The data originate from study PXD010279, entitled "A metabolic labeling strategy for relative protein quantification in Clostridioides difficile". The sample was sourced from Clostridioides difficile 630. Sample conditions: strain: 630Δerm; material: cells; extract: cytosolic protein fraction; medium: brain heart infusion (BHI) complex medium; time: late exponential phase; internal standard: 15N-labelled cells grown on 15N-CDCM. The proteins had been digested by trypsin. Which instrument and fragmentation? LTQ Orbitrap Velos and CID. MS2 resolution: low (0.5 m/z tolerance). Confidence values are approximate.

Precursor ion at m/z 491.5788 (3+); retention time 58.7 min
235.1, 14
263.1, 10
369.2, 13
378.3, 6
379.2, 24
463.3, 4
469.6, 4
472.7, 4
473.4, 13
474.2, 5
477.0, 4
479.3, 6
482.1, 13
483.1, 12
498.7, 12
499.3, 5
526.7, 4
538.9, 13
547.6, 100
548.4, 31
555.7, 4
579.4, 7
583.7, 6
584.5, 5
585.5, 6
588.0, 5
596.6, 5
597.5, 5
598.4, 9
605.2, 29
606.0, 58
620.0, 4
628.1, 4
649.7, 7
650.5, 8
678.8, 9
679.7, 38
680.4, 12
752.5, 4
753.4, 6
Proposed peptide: FSYIPATSEDKSK
Confidence: 0.85
Calculated mass: 1471.7195 Da | Precursor mass error: -3.3 ppm | Explained intensity: 38% | Bond coverage: 4 of 12 | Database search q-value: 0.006 | From protein: Multifunctional fusion protein (gcvTPA, Q186L1) | Protein positions: 378-390 | Protein's organism: Clostridioides difficile | Neutral mass: 1471.715 Da
Annotated peaks: {"y5+": 606.0, "y9++": 482.1, "y11++": 620.0, "b2+": 235.1, "b9++": 498.7, "b10-H2O++": 547.6}